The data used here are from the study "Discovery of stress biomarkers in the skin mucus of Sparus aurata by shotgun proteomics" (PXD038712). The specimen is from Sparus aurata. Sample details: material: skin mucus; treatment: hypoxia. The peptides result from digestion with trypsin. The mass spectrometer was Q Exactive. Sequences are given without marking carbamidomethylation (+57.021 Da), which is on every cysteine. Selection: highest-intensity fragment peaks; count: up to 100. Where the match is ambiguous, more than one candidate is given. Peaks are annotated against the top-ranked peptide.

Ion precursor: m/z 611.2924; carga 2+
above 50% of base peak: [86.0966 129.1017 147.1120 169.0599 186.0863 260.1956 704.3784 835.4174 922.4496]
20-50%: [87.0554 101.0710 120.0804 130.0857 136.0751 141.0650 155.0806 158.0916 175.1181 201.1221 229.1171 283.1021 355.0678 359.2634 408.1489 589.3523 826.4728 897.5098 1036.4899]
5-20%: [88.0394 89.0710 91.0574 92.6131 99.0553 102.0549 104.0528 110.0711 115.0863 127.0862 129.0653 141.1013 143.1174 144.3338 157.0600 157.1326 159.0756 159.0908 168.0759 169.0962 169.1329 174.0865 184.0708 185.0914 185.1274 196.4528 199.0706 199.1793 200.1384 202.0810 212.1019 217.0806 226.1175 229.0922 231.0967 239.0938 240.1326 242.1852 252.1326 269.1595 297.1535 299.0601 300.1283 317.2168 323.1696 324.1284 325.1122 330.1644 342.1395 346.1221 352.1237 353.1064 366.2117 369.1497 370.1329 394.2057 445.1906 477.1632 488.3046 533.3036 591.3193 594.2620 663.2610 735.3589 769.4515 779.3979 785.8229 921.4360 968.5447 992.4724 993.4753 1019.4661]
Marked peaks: 147.1120 = y1 +K; 260.1956 = y2 +L; 359.2634 = y3 +V; 488.3046 = y4 +E; 589.3523 = y5 +T; 704.3784 = y6 +D; 835.4174 = y7 +M; 922.4496 = y8 +S; 1036.4899 = y9 +N; 186.0863 = b2 +AN; 300.1283 = b3 +N; 129.1017 = y1-H2O; 130.0857 = y1-NH3; 242.1852 = y2-H2O; 1019.4661 = y9-NH3; 168.0759 = b2-H2O; 169.0599 = b2-NH3; 283.1021 = b3-NH3; 369.1497 = b4-H2O; 370.1329 = b4-NH3; 158.0916 = a2; 174.0865 = internal-NS-CO; 184.0708 = internal-NS-H2O; 199.0706 = internal-DT-H2O; 201.1221 = internal-EV-CO; 202.0810 = internal-NS; 217.0806 = internal-DT; 229.0922 = internal-NN; 229.1171 = internal-EV; 231.0967 = internal-TE; 330.1644 = internal-TEV; 346.1221 = internal-DTE; 445.1906 = internal-DTEV; 477.1632 = internal-MDTE; 86.0966 = imm(L/I); 87.0554 = imm(N); 88.0394 = imm(D); 102.0549 = imm(E); 104.0528 = imm(M)
Suggested sequence: ANNSMDTEVLK
Confidence: 99%
Modified residues: none | Elemental formula: C49H84N14O20S | Calculated mass: 1220.5707 Da | Mass error: -0.4 ppm | Bonds covered: 9 of 10 | Source protein: AP-2 complex subunit alpha (AP2A1, A0A671YC99) | Species: Sparus aurata | Neutral mass: 1220.570 Da